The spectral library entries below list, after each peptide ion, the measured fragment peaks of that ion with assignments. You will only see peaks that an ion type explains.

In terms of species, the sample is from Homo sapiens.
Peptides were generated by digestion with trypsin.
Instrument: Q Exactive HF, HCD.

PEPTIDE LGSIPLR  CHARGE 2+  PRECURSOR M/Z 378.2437
171.11[24] <b2>, 173.13[20] <internal-SI-CO>, 175.12[76] <y1>, 183.15[17] <internal-IP-CO>, 201.12[50] <internal-SI>, 211.14[13] <internal-IP>, 240.14[15] <b3-H2O>, 258.14[15] <b3>, 288.21[8] <y2>, 368.23[42] <y3-NH3>,
385.26[76] <y3>, 498.34[14] <y4>, 585.37[48] <y5>, 642.40[100] <y6>
Estimated confidence: 99%

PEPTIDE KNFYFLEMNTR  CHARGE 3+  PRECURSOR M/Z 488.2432
158.09[9] <y1-NH3>, 175.12[27] <y1>, 216.10[8] <internal-NT>, 225.13[5] <b2-H2O>, 226.12[5] <b2-NH3>, 233.10[3] <internal-EM-CO>, 233.16[5] <internal-FL-CO>, 234.12[4] <internal-NF-CO>, 243.08[5] <internal-EM-H2O>, 243.15[15] <b2>,
246.09[5] <internal-MN>, 259.14[13] <y2-NH3>, 261.09[4] <internal-EM>, 261.16[3] <internal-FL>, 262.12[8] <internal-NF>, 276.17[16] <y2>, 283.14[10] <internal-FY-CO>, 311.14[11] <internal-FY>, 372.20[15] <b3-H2O>, 373.18[29] <b3-NH3>,
390.21[59] <b3>, 425.18[18] <internal-NFY>, 504.22[9] <y4-NH3>, 521.25[86] <y4>, 535.26[8] <b4-H2O>, 536.25[13] <b4-NH3>, 553.28[30] <b4>, 632.28[29] <y5-H2O>, 650.29[100] <y5>, 672.35[12] <a5>,
682.33[5] <b5-H2O>, 683.32[10] <b5-NH3>, 700.35[31] <b5>, 763.38[25] <y6>, 813.43[5] <b6>
Estimated confidence: 99%